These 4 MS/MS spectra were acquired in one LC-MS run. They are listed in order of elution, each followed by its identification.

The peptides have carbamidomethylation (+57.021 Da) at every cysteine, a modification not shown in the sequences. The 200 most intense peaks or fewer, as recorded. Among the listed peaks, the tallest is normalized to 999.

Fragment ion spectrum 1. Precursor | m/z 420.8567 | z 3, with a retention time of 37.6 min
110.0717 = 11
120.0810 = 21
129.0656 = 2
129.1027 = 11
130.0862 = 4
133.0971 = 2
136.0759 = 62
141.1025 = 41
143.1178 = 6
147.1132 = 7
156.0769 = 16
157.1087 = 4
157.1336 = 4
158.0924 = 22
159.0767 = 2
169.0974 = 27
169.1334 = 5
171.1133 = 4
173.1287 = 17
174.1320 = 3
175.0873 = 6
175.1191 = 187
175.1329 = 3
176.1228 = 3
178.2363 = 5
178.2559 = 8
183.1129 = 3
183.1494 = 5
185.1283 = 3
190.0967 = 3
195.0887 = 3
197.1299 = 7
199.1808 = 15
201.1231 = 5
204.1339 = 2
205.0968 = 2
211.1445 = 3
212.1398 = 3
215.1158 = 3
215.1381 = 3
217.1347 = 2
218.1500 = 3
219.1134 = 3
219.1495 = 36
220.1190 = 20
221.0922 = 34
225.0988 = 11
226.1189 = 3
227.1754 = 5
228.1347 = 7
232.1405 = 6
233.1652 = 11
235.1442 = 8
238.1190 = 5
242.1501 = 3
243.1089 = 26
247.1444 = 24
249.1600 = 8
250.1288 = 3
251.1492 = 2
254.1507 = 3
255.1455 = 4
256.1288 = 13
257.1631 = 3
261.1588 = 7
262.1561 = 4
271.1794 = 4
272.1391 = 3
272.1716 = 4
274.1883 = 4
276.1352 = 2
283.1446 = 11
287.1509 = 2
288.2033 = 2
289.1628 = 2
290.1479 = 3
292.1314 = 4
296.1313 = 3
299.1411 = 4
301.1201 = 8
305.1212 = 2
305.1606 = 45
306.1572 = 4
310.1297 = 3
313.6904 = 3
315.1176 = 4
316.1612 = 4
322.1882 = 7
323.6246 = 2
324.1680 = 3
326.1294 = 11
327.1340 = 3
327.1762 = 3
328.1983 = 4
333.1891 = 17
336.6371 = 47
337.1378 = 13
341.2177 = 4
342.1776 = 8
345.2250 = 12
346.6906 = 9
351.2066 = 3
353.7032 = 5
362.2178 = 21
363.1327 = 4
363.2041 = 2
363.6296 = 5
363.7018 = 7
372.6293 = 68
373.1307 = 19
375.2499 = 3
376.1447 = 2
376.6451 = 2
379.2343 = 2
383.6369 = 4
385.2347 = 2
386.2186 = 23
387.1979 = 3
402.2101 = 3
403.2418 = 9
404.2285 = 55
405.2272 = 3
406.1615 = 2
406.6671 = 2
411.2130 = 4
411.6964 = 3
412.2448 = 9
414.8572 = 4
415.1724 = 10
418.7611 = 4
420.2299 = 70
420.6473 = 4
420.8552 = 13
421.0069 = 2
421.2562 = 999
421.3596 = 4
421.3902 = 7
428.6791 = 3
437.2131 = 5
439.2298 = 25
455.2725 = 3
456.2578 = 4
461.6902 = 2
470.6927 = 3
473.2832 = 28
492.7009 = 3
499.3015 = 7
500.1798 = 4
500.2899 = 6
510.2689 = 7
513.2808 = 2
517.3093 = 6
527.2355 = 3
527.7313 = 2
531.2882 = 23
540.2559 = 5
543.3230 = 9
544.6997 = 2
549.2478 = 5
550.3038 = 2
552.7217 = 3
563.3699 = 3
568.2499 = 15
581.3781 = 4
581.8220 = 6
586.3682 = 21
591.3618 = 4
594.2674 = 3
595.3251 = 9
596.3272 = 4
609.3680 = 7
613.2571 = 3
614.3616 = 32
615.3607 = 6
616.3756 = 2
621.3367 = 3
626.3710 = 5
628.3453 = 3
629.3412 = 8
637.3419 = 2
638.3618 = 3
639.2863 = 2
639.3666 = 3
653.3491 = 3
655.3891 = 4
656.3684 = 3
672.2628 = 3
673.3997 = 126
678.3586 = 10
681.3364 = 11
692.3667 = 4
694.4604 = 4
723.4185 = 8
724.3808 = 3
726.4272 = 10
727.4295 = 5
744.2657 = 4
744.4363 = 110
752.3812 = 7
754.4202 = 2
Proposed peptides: {"YLQGEDLATGR plus a calcium ion in place of two protons (+37.947 Da), site not determined": "highly likely"}
Source protein: 4Fe-4S ferredoxin, iron-sulfur binding protein (Moth_1194, Q2RJ81) | Organism: Moorella thermoacetica | Measured neutral mass: 1259.548 Da
Fragment ions:
* 175.1191 = y1
* 136.0759 = immonium Y
* 404.2285 = y4
* 386.2186 = y4-H2O
* 158.0924 = y1-NH3
* 333.1891 = y3
* 420.8552 = precursor+++
* 249.1600 = a2
* 499.3015 = y5-H2O
* 517.3093 = y5
* 500.2899 = y5-NH3
* 232.1405 = y2
* 549.2478 = y10++
* 157.1087 = y1-H2O
* 414.8572 = precursor-H2O+++
* 316.1612 = y3-NH3
* 492.7009 = y9++
* 215.1158 = y2-NH3
* 428.6791 = y8++
* 387.1979 = b3-H2O
* 176.1228 = y1 13C

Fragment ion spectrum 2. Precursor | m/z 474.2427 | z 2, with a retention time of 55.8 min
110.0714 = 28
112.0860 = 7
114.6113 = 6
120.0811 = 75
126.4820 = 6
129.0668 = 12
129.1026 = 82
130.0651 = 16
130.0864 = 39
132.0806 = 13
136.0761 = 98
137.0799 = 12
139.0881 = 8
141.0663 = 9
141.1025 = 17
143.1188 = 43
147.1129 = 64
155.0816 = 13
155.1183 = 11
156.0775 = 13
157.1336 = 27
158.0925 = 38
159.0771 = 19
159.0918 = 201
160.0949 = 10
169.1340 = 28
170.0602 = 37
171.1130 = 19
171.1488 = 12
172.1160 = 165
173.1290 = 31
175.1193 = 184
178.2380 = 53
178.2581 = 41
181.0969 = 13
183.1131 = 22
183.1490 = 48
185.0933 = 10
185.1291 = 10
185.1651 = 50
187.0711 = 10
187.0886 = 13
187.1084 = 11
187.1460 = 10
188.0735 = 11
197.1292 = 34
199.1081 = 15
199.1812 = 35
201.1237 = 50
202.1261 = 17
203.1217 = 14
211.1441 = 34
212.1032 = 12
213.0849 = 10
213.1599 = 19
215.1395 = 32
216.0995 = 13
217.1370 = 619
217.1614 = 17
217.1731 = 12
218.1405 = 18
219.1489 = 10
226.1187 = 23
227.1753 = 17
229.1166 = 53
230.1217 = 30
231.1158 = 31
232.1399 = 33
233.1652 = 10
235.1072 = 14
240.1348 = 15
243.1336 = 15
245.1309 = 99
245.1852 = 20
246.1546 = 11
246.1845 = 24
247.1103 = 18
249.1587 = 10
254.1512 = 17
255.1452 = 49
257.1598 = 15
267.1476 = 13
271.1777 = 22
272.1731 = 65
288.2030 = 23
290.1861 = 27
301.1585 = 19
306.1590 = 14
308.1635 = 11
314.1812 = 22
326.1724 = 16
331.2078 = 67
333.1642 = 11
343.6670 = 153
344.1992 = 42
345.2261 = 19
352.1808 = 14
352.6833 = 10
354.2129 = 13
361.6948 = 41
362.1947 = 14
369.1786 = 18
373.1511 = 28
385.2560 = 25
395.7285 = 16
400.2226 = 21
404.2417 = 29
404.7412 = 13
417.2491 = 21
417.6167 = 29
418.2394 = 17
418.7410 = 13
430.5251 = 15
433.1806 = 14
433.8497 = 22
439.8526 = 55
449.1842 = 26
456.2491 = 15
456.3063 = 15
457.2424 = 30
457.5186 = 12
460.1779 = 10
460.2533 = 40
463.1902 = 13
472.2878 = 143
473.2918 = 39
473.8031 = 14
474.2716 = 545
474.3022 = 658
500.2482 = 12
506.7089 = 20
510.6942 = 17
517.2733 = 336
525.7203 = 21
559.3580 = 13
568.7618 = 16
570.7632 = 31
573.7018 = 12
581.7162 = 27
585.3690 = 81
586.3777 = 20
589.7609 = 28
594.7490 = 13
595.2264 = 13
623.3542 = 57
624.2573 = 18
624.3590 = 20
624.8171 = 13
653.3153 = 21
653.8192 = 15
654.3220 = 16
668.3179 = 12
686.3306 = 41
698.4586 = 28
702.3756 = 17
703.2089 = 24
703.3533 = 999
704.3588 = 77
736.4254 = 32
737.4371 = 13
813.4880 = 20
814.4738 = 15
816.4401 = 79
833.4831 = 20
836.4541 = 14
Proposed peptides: {"MIWGEVGR": "almost certain"}
Monoisotopic mass: 946.4695 Da | Explained intensity: 41% | Bond coverage: 7 of 7 | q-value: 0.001 | Source protein: Mannonate dehydratase (uxuA, Q2RLC8) | Organism: Moorella thermoacetica | Measured neutral mass: 946.471 Da
Fragment ions:
* 703.3533 = y6
* 217.1370 = a2
* 517.2733 = y5
* 159.0918 = immonium W
* 175.1193 = y1
* 343.6670 = y6-NH3++
* 245.1309 = b2
* 816.4401 = y7
* 704.3588 = y6 13C
* 331.2078 = y3
* 229.1166 = int(EV)
* 201.1237 = int(EV-CO)
* 686.3306 = y6-NH3
* 460.2533 = y4
* 158.0925 = y1-NH3
* 232.1399 = y2
* 373.1511 = int(WGE)
* 314.1812 = y3-NH3
* 159.0771 = int(GE-CO)
* 218.1405 = a2 13C
* 202.1261 = int(EV-CO) 13C
* 352.1808 = y6++
* 500.2482 = y5-NH3
* 352.6833 = y6++ 13C
* 187.0711 = int(GE)
* 160.0949 = immonium W 13C
* 112.0860 = immonium R-NH3

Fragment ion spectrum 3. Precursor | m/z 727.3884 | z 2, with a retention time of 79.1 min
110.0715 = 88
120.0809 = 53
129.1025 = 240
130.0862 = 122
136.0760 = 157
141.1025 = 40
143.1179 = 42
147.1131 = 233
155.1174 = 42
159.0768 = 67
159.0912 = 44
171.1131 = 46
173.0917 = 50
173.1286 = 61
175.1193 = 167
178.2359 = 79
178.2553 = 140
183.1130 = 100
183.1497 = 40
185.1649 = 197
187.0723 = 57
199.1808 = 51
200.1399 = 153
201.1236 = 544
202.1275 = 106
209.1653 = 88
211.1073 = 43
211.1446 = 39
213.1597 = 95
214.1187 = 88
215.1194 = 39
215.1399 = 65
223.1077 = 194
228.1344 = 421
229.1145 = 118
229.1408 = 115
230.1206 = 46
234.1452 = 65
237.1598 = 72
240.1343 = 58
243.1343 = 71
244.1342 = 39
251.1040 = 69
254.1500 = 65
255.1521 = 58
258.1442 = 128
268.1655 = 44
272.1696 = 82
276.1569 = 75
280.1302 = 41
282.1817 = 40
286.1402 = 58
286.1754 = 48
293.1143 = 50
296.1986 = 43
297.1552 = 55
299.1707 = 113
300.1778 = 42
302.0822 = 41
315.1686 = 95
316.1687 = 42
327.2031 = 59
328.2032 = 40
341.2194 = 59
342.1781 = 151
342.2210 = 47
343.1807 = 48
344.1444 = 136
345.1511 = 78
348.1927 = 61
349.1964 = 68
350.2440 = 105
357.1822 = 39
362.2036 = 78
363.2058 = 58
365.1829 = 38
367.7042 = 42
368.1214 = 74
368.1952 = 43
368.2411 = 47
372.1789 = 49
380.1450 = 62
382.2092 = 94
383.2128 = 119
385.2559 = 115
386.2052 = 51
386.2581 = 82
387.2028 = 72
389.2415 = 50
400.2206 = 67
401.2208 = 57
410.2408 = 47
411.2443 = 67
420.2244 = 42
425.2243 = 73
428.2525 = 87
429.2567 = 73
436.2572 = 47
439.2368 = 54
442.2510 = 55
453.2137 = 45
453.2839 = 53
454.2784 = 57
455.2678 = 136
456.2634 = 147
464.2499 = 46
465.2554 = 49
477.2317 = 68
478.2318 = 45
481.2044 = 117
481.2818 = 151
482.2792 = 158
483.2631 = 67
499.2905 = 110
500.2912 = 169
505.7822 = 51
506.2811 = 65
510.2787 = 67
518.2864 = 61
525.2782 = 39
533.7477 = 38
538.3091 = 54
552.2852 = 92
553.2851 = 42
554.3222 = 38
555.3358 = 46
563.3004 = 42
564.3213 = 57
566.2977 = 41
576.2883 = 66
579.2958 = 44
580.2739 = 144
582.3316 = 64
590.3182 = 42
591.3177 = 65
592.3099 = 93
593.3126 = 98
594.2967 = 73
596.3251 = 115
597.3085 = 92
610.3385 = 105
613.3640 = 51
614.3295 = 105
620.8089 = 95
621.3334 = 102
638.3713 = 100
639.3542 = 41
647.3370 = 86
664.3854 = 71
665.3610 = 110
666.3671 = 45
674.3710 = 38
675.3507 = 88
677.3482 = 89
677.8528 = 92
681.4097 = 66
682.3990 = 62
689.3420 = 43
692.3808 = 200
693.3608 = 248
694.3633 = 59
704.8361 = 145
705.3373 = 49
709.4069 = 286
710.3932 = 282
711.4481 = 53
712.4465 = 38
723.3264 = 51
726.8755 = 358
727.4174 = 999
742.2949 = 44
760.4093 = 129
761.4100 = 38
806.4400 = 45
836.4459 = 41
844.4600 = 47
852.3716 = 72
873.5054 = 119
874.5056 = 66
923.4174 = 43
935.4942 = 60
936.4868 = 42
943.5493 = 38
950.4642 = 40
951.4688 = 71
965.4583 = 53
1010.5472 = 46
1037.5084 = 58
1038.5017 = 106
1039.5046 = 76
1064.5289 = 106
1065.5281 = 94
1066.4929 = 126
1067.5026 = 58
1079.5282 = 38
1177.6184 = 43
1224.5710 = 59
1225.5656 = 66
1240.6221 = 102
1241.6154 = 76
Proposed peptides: {"VLN(deam)DHLLEELEK via the M+1 peak": "highly likely"}
Monoisotopic mass: 1451.7508 Da | Explained intensity: 22% | Bond coverage: 11 of 11 | Measured neutral mass: 1452.762 Da (M+1 peak)
Fragment ions:
* 693.3608 = b6
* 129.1025 = y1-H2O
* 147.1131 = y1
* 185.1649 = a2
* 580.2739 = b5
* 344.1444 = int(LN(deam)D)
* 760.4093 = y6
* 258.1442 = y2-H2O
* 130.0862 = y1-NH3
* 873.5054 = y7
* 481.2044 = int(LN(deam)DH)
* 665.3610 = a6
* 1064.5289 = b9
* 1240.6221 = y10
* 620.8089 = y10++
* 213.1597 = b2
* 1065.5281 = b9 13C
* 677.8528 = y11++ 13C
* 677.3482 = y11++
* 675.3507 = b6-H2O
* 110.0715 = immonium H
* 428.2525 = y7-H2O++
* 647.3370 = y5
* 1241.6154 = y10 13C
* 276.1569 = y2
* 368.1214 = int(N(deam)DH)
* 874.5056 = y7 13C
* 506.2811 = y8++ 13C
* 518.2864 = y4
* 935.4942 = b8
* 694.3633 = b6 13C
* 505.7822 = y8++
* 389.2415 = y3
* 372.1789 = int(LEE)
* 1010.5472 = y8
* 666.3671 = a6 13C
* 806.4400 = b7
* 1177.6184 = b10
* 563.3004 = y9++
* 761.4100 = y6 13C

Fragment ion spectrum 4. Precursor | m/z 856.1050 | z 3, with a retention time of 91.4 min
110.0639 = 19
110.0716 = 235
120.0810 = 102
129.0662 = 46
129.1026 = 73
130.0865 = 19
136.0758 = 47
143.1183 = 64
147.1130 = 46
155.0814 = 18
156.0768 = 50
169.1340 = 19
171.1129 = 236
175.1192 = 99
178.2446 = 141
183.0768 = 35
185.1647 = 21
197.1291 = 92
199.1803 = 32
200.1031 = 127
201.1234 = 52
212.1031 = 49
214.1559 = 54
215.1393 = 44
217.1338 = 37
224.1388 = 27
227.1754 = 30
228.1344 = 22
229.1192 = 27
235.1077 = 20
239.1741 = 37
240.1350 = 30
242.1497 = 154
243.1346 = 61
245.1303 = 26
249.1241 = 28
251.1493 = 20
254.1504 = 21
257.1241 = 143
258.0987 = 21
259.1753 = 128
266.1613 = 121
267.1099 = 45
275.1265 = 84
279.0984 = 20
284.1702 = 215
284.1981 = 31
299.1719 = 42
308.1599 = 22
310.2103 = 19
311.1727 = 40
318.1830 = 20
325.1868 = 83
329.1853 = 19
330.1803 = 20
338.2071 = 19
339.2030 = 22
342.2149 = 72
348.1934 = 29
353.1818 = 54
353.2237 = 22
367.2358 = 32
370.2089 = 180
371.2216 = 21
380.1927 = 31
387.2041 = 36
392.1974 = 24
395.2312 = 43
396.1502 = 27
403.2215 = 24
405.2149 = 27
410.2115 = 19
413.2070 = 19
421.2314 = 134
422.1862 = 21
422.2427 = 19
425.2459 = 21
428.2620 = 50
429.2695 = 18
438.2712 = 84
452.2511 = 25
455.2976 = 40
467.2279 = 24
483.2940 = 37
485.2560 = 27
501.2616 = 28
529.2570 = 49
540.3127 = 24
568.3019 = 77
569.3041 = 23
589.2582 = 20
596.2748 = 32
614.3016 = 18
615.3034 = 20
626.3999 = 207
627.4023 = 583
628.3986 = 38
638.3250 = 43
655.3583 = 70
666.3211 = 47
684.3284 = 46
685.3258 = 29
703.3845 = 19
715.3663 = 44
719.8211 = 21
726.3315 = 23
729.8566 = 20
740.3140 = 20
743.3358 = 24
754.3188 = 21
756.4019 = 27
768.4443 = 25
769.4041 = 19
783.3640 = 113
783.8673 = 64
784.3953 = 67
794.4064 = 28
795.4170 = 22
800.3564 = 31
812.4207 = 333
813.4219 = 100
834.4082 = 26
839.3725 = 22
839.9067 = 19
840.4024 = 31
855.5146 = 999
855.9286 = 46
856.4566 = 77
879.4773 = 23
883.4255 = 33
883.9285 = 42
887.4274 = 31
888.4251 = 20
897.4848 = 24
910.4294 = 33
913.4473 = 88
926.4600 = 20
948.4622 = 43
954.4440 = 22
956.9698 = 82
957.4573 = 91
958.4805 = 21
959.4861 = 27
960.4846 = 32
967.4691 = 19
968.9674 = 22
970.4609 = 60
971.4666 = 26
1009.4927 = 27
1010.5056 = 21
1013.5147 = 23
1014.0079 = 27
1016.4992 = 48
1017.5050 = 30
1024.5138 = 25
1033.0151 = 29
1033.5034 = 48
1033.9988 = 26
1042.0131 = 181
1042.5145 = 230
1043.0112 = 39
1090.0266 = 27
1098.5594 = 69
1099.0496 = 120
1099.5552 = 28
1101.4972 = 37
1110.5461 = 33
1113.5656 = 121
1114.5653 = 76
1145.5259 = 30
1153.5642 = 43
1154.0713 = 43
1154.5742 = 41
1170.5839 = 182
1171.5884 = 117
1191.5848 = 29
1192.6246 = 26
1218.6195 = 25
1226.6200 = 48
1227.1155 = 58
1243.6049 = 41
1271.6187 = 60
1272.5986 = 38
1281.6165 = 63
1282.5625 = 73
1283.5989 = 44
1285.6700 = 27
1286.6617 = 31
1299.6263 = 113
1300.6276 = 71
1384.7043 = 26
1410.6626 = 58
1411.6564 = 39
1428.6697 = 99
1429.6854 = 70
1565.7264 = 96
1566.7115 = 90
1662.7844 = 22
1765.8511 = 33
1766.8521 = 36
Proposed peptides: {"LGAQLGIFSLHEEGPGFPFFHHK via the M+1 peak": "almost certain"}
Monoisotopic mass: 2564.2965 Da | Explained intensity: 50% | Bond coverage: 22 of 22 | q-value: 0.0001 | Measured neutral mass: 2565.293 Da (M+1 peak)
Fragment ions:
* 812.4207 = y6
* 171.1129 = b2
* 110.0716 = immonium H
* 1042.5145 = y18++ 13C
* 284.1702 = y2
* 1170.5839 = y10
* 1042.0131 = y18++
* 370.2089 = b4
* 242.1497 = b3
* 257.1241 = int(GAQ)
* 421.2314 = y3
* 200.1031 = int(AQ)
* 266.1613 = y2-H2O
* 1113.5656 = y9
* 1171.5884 = y10 13C
* 1299.6263 = y11
* 783.3640 = y13++
* 120.0810 = immonium F
* 813.4219 = y6 13C
* 1428.6697 = y12
* 1565.7264 = y13
* 275.1265 = int(HH)
* 956.9698 = y16++
* 568.3019 = y4
* 1114.5653 = y9 13C
* 129.1026 = y1-H2O
* 342.2149 = a4
* 1300.6276 = y11 13C
* 1429.6854 = y12 13C
* 1098.5594 = y19++
* 143.1183 = a2
* 783.8673 = y13++ 13C
* 1281.6165 = y11-H2O
* 1410.6626 = y12-H2O
* 1227.1155 = y22++ 13C
* 214.1559 = a3
* 353.1818 = b4-NH3
* 201.1234 = int(SL)
* 212.1031 = int(GPG)
* 529.2570 = int(PFFH)
* 1016.4992 = y8
* 1226.6200 = y22++
* 1033.5034 = y18-NH3++
* 129.0662 = int(GA)
* 147.1130 = y1
* 267.1099 = int(HE)
* 715.3663 = y5
* 1153.5642 = y10-NH3
* 299.1719 = int(QLG)
* 883.9285 = y15++ 13C
* 1154.5742 = y10-NH3 13C
* 455.2976 = a5
* 1043.0112 = y18++ 13C2
* 1411.6564 = y12-H2O 13C
* 483.2940 = b5
* 217.1338 = int(FP-CO)
* 1766.8521 = y15 13C
* 883.4255 = y15++
* 1765.8511 = y15
* 960.4846 = y7 13C
* 840.4024 = y14++ 13C
* 380.1927 = int(LHE)
* 284.1981 = int(LGI)
* 1017.5050 = y8 13C
* 1033.0151 = y18-H2O++
* 348.1934 = int(IFS)
* 959.4861 = y7
* 396.1502 = int(HEE)
* 224.1388 = b3-H2O
* 405.2149 = int(GIFS)
* 1033.9988 = y18-NH3++ 13C
* 245.1303 = int(FP)
* 403.2215 = y3-H2O
* 467.2279 = int(SLHE)
* 540.3127 = b6
* 392.1974 = int(FPF)
* 569.3041 = y4 13C
* 318.1830 = int(GIF)
* 235.1077 = int(FS)
* 251.1493 = int(LH)
* 330.1803 = int(IFS-H2O)
* 130.0865 = y1-NH3
* 839.9067 = y14++
* 155.0814 = int(GP)

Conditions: The sample was prepared from Moorella thermoacetica ATCC 39073. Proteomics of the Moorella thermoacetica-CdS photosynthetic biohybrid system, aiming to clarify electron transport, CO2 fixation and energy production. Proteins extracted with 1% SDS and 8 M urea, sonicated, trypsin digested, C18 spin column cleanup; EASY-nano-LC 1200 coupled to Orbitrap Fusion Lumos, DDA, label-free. Sample conditions: strain: ATCC 39073. Proteins were cut into peptides with trypsin. Spectra from Orbitrap Fusion Lumos, fragmentation method HCD.